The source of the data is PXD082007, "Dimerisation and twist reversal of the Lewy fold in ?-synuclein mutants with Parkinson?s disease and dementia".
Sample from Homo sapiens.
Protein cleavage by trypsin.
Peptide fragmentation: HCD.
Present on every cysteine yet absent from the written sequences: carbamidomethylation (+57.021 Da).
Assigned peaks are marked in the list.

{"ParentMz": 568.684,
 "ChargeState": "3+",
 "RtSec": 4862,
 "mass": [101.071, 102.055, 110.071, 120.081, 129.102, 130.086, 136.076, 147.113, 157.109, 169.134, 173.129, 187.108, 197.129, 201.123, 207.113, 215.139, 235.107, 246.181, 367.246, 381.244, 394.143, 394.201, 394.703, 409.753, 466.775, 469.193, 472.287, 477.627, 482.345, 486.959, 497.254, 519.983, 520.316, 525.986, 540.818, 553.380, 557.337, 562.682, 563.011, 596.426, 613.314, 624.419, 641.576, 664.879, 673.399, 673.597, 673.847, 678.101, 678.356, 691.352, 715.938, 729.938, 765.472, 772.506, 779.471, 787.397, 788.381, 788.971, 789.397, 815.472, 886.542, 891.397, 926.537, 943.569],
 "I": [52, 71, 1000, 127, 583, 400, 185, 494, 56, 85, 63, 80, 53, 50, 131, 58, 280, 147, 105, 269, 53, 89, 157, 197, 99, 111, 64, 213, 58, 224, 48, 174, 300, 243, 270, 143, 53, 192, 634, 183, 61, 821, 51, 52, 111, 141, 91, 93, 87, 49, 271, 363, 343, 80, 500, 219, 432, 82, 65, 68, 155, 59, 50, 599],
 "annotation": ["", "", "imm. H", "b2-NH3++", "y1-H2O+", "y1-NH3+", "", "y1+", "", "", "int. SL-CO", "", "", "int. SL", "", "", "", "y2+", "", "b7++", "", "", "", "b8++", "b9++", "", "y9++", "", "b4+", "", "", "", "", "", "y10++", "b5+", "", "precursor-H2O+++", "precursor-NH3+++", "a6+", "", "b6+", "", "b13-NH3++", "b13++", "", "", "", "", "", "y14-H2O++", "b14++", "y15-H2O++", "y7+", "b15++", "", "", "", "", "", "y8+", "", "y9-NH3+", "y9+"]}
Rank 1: RVLIAAHGNSLRGIVK [secure, 99%]
Modified residues: none
Explained intensity: 66%
Bonds covered: 9 of 15
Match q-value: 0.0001
Measured neutral mass: 1703.030 Da
Order not fixed by the main ion series: R1-I4, S10-G13